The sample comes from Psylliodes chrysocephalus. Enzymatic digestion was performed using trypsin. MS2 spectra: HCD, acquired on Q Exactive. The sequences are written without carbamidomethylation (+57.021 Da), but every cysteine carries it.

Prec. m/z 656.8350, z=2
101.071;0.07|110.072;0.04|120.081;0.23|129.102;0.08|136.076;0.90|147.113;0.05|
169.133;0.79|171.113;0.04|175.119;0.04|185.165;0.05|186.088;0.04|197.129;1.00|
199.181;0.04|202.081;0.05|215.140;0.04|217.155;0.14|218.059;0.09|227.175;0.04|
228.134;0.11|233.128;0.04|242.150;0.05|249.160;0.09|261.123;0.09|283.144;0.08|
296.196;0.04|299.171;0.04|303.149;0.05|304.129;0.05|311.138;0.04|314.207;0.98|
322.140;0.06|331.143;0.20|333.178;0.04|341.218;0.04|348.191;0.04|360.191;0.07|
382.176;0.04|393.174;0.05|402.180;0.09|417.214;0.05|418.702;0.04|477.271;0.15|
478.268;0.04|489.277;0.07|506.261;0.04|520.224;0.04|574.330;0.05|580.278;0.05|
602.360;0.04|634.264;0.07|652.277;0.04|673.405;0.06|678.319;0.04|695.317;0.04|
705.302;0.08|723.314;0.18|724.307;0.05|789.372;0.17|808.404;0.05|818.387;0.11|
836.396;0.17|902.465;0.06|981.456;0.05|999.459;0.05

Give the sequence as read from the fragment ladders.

A precursor at m/z 656.8350 with charge 2+ means a neutral mass of 1311.655 Da.

y ladder, read from the C-terminal end, beginning with water plus a proton (19.018):
y2 217.155: +198.137 = maybe V + V
y3 314.207: +97.052 = P
y4 477.271: +163.064 = Y
Delta (MH+ - last y): 835.39 = residues not identified by this step

b series from the N-terminal end, starting value H+ (1.007):
b2 218.059: +217.052 = a mass that would fit C(+57.02) + G
b3 331.143: +113.084 = L/I
b4 402.180: +71.037 = A
b6 652.277: +250.097 = a mass that would fit S + Y
b7 723.314: +71.037 = A
b8 836.396: +113.082 = L/I
b9 999.459: +163.063 = Y
From the end of the b ladder to the whole peptide (MH+, less water): 295.19 = residues not identified by this step

Partial sequence: {217.052}LA{250.097}ALYP{198.137}. I and L are not distinguished.

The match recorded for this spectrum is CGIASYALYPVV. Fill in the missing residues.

217.052: C[Carbamidomethyl]G, 217.052 by calculation
250.097: SY, 250.095 by calculation
198.137: VV, 198.137 by calculation
The peptide's calculated mass is 1311.653 Da.

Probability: 0.99
Annotated peaks: 136.076 is imm(Y) | 169.133 is int(PV-CO) | 171.113 is int(GI) | 197.129 is int(PV) | 217.155 is y2 | 218.059 is b2 | 233.128 is int(YP-CO) | 242.150 is int(GIA) | 261.123 is int(YP) | 296.196 is y3-H2O | 303.149 is a3 | 304.129 is int(ASY-H2O) | 314.207 is y3 | 322.140 is int(ASY) | 331.143 is b3 | 348.191 is int(YAL) | 360.191 is int(YPV) | 393.174 is int(ASYA) | 402.180 is b4 | 477.271 is y4 | 634.264 is b6-H2O | 652.277 is b6 | 695.317 is a7 | 705.302 is b7-H2O | 723.314 is b7 | 808.404 is a8 | 818.387 is b8-H2O | 836.396 is b8 | 981.456 is b9-H2O | 999.459 is b9